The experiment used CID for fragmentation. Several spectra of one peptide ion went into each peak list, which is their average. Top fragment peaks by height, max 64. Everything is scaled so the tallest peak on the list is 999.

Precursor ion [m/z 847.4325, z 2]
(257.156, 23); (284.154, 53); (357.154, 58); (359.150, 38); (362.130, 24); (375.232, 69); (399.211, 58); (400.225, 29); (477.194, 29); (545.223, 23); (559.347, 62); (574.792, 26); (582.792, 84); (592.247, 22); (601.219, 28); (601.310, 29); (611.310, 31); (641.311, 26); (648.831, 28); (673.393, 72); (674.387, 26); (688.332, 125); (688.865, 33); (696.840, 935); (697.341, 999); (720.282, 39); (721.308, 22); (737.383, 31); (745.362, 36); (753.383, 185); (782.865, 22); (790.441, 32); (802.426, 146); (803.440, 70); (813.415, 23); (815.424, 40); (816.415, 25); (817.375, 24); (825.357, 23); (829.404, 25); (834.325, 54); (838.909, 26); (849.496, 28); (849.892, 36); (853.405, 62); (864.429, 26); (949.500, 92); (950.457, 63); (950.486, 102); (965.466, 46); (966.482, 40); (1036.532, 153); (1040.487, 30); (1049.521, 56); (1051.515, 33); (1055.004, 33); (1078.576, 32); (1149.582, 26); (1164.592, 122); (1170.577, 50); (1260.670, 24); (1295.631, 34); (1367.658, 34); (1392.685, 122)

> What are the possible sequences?
STIPMQSFENALTVR
Estimated probability: 99%
Alternatives: none

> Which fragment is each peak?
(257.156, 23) y_2-NH3; (284.154, 53) b_3-H2O; (357.154, 58) int(PMQ); (359.150, 38) ?; (362.130, 24) ?; (375.232, 69) y_3; (399.211, 58) b_4; (400.225, 29) ?; (477.194, 29) ?; (545.223, 23) ?; (559.347, 62) y_5; (574.792, 26) ?; (582.792, 84) y_10²⁺; (592.247, 22) ?; (601.219, 28) ?; (601.310, 29) ?; (611.310, 31) ?; (641.311, 26) ?; (648.831, 28) ?; (673.393, 72) y_6; (674.387, 26) y_6+i; (688.332, 125) y_12-NH3²⁺; (688.865, 33) ?; (696.840, 935) y_12²⁺; (697.341, 999) y_12²⁺+i; (720.282, 39) ?; (721.308, 22) ?; (737.383, 31) ?; (745.362, 36) b_7; (753.383, 185) y_13²⁺; (782.865, 22) ?; (790.441, 32) ?; (802.426, 146) y_7; (803.440, 70) y_7+i; (813.415, 23) ?; (815.424, 40) ?; (816.415, 25) ?; (817.375, 24) ?; (825.357, 23) ?; (829.404, 25) ?; (834.325, 54) ?; (838.909, 26) precursor-NH3²⁺; (849.496, 28) ?; (849.892, 36) ?; (853.405, 62) ?; (864.429, 26) ?; (949.500, 92) y_8; (950.457, 63) ?; (950.486, 102) ?; (965.466, 46) ?; (966.482, 40) ?; (1036.532, 153) y_9; (1040.487, 30) ?; (1049.521, 56) ?; (1051.515, 33) ?; (1055.004, 33) ?; (1078.576, 32) ?; (1149.582, 26) ?; (1164.592, 122) y_10; (1170.577, 50) ?; (1260.670, 24) ?; (1295.631, 34) y_11; (1367.658, 34) ?; (1392.685, 122) y_12

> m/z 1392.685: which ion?
The peak at m/z 1392.685 is the ion y_12, which here means the last 12 residues (PMQSFENALTVR), charge 1+.

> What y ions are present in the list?
y3, y5, y6, y7, y8, y9, y10, y11, y12 and y13.

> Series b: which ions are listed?
b4 and b7.